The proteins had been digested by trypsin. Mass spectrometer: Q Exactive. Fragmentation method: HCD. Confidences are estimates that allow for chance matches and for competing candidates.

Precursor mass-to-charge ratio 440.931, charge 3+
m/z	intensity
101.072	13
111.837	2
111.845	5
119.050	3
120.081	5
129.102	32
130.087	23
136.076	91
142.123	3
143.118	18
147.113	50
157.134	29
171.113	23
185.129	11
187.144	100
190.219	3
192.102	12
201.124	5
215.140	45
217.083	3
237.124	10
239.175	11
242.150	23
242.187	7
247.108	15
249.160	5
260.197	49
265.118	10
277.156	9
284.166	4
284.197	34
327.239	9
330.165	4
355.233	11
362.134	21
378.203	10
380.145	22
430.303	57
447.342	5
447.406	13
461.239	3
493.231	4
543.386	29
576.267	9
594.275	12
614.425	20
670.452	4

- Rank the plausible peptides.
  TLYTDIAIGLLK
Assignment confidence: near certain

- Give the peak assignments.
  y1 (147.113) | y2 (260.197) | y3(2+) (187.144) | y4 (430.303) | y5 (543.386) | y6 (614.425) | b2 (215.140) | b3 (378.203) | b5 (594.275) | y1-H2O (129.102) | y1-NH3 (130.087) | y2-H2O (242.187) | b4-H2O (461.239) | b5-H2O (576.267) | int(IG-CO) (143.118) | int(IA-CO) (157.134) | int(IG) (171.113) | int(IA) (185.129) | int(TD) (217.083) | int(YT-CO) (237.124) | int(AIG) (242.150) | int(YT-H2O) (247.108) | int(LY-CO) (249.160) | int(YT) (265.118) | int(LY) (277.156) | int(IGL) (284.197) | int(TDI) (330.165) | int(IAIG) (355.233) | int(YTD-H2O) (362.134) | int(YTD) (380.145) | int(LYTD) (493.231) | imm Y (136.076)

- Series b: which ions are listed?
  b2, b3 and b5.

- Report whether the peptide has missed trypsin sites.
  No missed sites.